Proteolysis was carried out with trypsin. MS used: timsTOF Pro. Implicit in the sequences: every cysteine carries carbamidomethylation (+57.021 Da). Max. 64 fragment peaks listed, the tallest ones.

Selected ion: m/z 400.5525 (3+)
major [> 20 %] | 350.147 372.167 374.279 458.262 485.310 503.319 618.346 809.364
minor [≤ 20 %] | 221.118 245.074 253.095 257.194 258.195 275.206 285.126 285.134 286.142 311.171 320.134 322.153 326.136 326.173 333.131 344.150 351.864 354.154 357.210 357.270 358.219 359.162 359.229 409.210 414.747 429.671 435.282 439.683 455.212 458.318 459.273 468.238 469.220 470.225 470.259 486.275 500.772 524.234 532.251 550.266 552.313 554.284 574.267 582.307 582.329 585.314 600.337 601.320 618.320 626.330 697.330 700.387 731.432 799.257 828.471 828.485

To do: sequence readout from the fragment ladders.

Precursor m/z 400.5525 at 3+ works out to 1198.636 Da neutral mass.

y series, C-terminal residue first, counted from water plus a proton (19.018):
y2 275.206: +256.188 = a gap consistent with K + K
y4 503.319: +228.113 = a gap consistent with D + L/I, or E + V, or M + P
y5 618.346: +115.027 = D
y6 731.432: +113.086 = L/I
y7 828.485: +97.053 = P
The whole peptide (MH+) lies 371.16 above the last y ion, matching a stretch that the mass alone does not identify

In the b series, reading runs from the N-terminus and begins at a proton (1.007):
b2 285.134: +284.127 = a gap consistent with F + H
b3 372.167: +87.033 = S
b4 469.220: +97.053 = P
b5 582.307: +113.087 = L/I
b6 697.330: +115.023 = D

From these steps alone: <284.127>SPLD<228.113><256.188>. L is written for L/I.

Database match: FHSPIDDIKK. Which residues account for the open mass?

The gap of 284.127 is FH, calculated 284.127.
The gap of 228.113 is DI, calculated 228.111.
The gap of 256.188 is KK, calculated 256.190.
Calculated mass 1198.635 Da; observed 1198.636 Da.

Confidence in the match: 0.99
Assignments: y2 275.206, b2 285.134, int(HSP) 322.153, int(PID) 326.173, b3-H2O 354.154, y6-H2O++ 357.210, b3 372.167, y7++ 414.747, y8++ 458.262, b4 469.220, y4-H2O 485.310, y4 503.319, int(PIDDI) 554.284, b5 582.307, y5-H2O 600.337, y5-NH3 601.320, y5 618.346, b6 697.330, y6 731.432, y7 828.485